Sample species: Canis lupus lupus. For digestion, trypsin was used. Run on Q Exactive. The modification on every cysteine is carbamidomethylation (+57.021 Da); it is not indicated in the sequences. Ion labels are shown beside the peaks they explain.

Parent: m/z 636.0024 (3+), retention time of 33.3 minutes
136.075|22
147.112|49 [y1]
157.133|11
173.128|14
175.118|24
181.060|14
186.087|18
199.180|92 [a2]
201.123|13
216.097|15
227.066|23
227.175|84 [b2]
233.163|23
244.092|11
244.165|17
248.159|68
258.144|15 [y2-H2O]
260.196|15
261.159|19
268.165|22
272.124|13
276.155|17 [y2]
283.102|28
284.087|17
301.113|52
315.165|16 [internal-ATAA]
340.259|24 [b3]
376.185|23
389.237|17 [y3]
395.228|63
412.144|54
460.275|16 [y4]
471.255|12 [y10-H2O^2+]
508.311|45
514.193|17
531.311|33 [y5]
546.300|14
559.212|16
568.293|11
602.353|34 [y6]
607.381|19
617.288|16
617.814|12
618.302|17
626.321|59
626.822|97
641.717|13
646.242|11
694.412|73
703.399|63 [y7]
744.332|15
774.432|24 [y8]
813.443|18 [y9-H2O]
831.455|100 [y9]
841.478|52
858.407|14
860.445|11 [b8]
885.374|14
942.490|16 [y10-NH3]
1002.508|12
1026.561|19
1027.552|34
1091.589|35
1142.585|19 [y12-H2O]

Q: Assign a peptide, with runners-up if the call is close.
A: LLLFSDGNSQGATAAAIEK (prob. 0.99)

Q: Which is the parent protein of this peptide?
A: Collagen alpha-1(VI) chain (COL6A1, A0A8C0Z1U8), residues 937 to 955.

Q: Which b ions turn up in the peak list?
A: b2, b3 and b8.

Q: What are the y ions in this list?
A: y1, y2, y3, y4, y5, y6, y7, y8 and y9.